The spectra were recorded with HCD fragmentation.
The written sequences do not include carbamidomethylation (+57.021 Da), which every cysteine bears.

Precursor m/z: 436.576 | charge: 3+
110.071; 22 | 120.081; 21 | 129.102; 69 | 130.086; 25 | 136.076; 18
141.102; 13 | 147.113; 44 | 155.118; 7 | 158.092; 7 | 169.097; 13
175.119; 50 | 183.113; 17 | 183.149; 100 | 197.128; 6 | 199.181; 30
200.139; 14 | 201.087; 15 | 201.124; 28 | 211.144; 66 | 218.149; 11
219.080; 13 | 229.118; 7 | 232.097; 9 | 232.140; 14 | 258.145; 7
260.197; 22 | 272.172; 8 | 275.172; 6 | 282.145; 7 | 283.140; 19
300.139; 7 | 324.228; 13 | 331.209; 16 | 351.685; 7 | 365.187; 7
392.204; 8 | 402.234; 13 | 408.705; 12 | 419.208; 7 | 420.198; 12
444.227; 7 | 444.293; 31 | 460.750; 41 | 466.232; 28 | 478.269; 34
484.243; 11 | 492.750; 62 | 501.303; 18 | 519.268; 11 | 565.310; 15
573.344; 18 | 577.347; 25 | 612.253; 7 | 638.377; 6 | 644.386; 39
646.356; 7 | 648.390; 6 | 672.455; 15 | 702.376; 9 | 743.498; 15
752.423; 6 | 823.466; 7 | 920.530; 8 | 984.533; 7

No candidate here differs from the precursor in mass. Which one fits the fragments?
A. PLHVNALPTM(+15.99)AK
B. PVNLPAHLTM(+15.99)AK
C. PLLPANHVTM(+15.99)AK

C
Matched b and y ions stand at 6 for A, 5 for B and 10 for C.

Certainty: 0.99
Peak annotations:
147.11 y1
218.15 y2
365.19 y3
466.23 y4
351.69 y6++
408.71 y7++
444.23 y8++
492.75 y9++
211.14 b2
324.23 b3
129.10 y1-H2O
130.09 y1-NH3
200.14 y2-H2O
201.12 y2-NH3
402.23 y4-CH4SO
501.30 y5-CH4SO
460.75 y9-CH4SO++
183.15 a2
283.14 int(PAN)
420.20 int(PANH)
519.27 int(PANHV)
110.07 Imm-H